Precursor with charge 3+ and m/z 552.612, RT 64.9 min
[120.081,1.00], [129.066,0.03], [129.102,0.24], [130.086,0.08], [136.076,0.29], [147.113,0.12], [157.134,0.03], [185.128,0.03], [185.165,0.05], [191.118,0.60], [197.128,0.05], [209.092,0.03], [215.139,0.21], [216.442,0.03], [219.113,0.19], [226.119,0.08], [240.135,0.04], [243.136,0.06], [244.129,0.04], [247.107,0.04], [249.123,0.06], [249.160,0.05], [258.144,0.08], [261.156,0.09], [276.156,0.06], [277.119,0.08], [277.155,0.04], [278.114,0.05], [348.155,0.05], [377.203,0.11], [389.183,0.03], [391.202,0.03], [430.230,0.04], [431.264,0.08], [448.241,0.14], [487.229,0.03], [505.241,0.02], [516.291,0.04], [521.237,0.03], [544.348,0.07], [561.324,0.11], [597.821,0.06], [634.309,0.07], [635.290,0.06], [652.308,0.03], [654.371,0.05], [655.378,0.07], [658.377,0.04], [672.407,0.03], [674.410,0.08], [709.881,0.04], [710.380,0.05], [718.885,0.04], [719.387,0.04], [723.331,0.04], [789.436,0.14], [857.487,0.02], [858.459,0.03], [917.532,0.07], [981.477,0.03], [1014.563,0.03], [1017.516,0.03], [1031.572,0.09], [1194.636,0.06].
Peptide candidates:
1. QYVNFM[+15.9949]NAQLGINK (98%)
Elemental formula: C73H114N20O22S | Intensity explained: 42% | Cleavages seen: 9 of 13 | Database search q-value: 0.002 | Observed mass: 1654.814 Da | Order not fixed by the main ion series: Q1-V3, N7-A8, G11-I12
Matched peaks:
120.08 → immonium F
129.10 → y1-H2O
130.09 → y1-NH3
136.08 → immonium Y
147.11 → y1
244.13 → y2-NH3
261.16 → y2
391.20 → b3
431.26 → y4
487.23 → b4-H2O
505.24 → b4
544.35 → y5
634.31 → b5-H2O
635.29 → b5-NH3
652.31 → b5
655.38 → y6-NH3
672.41 → y6
857.49 → y8
Probably mixed in: AFEIYNKDLLATEK/3 at m/z 552.29, with b2 219.11, y2 276.16, b3 348.16, y3 377.20, y4 448.24, y5 561.32, y6 674.41, y7 789.44, y8 917.53, b8 981.48, y9 1031.57, y10 1194.64

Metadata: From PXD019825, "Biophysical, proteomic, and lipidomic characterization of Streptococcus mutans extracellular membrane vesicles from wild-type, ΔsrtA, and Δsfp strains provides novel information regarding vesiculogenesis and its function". Taxon: Streptococcus mutans serotype C. Sample details: material: cytoplasmic membrane; medium: Terleckyj defined medium; genotype: srtA deletion. Digestion of the proteins employed trypsin. Note that the instrument was Q Exactive HF.